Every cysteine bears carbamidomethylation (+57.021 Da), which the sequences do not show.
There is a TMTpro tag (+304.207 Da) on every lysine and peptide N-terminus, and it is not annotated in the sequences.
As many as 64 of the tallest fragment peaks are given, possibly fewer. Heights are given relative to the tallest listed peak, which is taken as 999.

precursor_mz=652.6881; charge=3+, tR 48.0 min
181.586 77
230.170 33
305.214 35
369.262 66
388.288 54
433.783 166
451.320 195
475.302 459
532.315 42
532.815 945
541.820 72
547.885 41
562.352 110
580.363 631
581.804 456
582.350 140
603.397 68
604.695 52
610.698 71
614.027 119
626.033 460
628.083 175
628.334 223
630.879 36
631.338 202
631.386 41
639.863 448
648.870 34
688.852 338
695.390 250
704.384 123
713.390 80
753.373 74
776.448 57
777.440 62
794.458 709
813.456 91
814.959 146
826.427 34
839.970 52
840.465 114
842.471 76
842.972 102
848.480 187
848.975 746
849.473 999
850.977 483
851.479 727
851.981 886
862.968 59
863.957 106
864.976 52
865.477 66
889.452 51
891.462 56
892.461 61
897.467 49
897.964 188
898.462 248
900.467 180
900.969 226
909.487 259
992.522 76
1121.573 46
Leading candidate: KET(+79.97)DVDEK 99%
PTMs: phosphorylation on T3 | Calculated mass: 1955.0434 Da | Error: -0.5 ppm | Bonds covered: 7 of 7 | From protein: Translation-enhancing factor (PF3D7_0202400, O96127) | Taxon: Plasmodium falciparum | Neutral mass: 1955.042 Da
Assignments:
305.214: whole tag
369.262: b1++
433.783: b2++
451.320: y1
475.302: b3-H3PO4++
532.815: b4-H3PO4++
562.352: y2-H2O
580.363: y2
581.804: b4++
582.350: b5-H3PO4++
631.338: b5++
639.863: b6-H3PO4++
688.852: b6++
695.390: y3
704.384: b7-H3PO4++
753.373: b7++
776.448: y4-H2O
794.458: y4
892.461: y5-NH3
909.487: y5
992.522: y6-H3PO4
1121.573: y7-H3PO4

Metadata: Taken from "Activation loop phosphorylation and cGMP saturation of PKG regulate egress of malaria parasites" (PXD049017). Organism: Plasmodium falciparum 3D7. Conditions of this sample: strain: 3D7; material: schizonts; treatment: compound 2 for 2 h then washout for 15 min; extract: phosphopeptides (SMOAC TiO2 and Fe-NTA), high pH reversed-phase fraction; tmt mix: PKG-GFP control, pkg T695A and pkg T695E lines (rapamycin treated), 3 biological x 2 technical replicates; fraction: 4. Cleaved with trypsin. Measured on Orbitrap Eclipse (CID).